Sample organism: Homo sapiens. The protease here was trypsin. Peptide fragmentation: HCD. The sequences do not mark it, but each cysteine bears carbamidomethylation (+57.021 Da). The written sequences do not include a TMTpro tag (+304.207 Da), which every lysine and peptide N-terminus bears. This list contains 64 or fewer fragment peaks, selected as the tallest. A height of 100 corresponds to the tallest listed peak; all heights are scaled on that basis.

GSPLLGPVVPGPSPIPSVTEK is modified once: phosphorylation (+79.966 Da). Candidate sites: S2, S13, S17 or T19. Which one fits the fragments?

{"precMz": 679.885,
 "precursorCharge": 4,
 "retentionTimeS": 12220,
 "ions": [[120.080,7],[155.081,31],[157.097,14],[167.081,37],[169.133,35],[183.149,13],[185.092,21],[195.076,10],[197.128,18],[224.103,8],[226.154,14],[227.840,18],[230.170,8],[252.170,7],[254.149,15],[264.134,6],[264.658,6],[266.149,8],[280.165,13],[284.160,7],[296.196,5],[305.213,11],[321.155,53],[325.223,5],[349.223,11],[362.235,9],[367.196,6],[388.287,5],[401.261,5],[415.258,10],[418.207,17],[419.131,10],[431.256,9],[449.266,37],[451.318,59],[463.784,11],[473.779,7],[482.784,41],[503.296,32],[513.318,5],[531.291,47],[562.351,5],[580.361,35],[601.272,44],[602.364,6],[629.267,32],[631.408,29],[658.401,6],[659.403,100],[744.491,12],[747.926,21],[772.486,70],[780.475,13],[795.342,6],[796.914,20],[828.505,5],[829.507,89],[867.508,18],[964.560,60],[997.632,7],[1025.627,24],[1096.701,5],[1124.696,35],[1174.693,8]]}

It is on S13, making the peptide GSPLLGPVVPGPS(+79.97)PIPSVTEK. ion(s): y6++ at 482.784, y5 at 867.508 and y6 at 964.560 | fits: S13 | does not fit: S17. The fragment evidence, y6++ at 482.784, y5 at 867.508 and y6 at 964.560, agrees with S13 but not with T19. The modification must be on S13, not on S2, to fit b4 at 659.403, b5 at 772.486 and b6 at 829.507.

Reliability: very strong, 99%
Fragment matches:
b4: 659.403
b6: 829.507
b5: 772.486
y6: 964.560
y1: 451.318
y6++: 482.784
b2: 449.266
internal SP-H2O: 167.081
internal PV-CO: 169.133
b9: 1124.696
y2: 580.361
internal PGPS(+79.97)PI: 629.267
internal GP: 155.081
a4: 631.408
b8: 1025.627
internal SP: 185.092
y12-H3PO4++: 747.926
y12++: 796.914
internal PV: 197.128
y5: 867.508
internal GPV: 254.149
internal SP-CO: 157.097
y4: 780.475
a5: 744.491
tag ion: 305.213
internal PGPS(+79.97): 419.131
b1: 362.235
b2-H2O: 431.256
internal PSV-H2O: 266.149
y8: 1174.693
y6-H2O++: 473.779
a8: 997.632
internal PSV: 284.160
internal PVV: 296.196
a9: 1096.701
y2-H2O: 562.351